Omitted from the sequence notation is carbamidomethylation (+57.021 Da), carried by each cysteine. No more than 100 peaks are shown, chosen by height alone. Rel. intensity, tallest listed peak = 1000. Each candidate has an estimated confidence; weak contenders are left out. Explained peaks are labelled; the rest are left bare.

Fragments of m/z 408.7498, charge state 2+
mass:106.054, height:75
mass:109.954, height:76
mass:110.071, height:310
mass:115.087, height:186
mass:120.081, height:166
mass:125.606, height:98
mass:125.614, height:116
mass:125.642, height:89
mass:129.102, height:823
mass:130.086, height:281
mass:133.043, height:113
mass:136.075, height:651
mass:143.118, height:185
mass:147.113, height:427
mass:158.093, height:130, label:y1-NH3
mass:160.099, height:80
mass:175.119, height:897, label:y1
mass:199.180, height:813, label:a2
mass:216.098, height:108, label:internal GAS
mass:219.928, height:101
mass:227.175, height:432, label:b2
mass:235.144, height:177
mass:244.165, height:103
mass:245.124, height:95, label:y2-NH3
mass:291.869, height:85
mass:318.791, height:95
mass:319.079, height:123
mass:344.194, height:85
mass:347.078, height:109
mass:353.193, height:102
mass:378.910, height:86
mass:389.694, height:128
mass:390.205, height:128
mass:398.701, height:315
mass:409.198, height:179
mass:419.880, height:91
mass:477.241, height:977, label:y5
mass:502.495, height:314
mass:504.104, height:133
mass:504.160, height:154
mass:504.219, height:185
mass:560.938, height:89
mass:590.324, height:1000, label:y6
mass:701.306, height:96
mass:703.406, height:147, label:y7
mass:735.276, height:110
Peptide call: LLIGASSR
Confidence in the match: tentative, 40%
Other contenders: LLLSQSR - speculative, 20%; LLLAGSSR - speculative, 20%; something unlisted - speculative, 20%
Different peptides fit this precursor.

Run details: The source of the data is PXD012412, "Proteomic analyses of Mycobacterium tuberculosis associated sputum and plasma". The study's record names Mycobacterium tuberculosis and Homo sapiens. The sample: extract: FASP tryptic digest. The peptides come from proteins digested with trypsin. Recorded with HCD fragmentation (instrument: Q Exactive).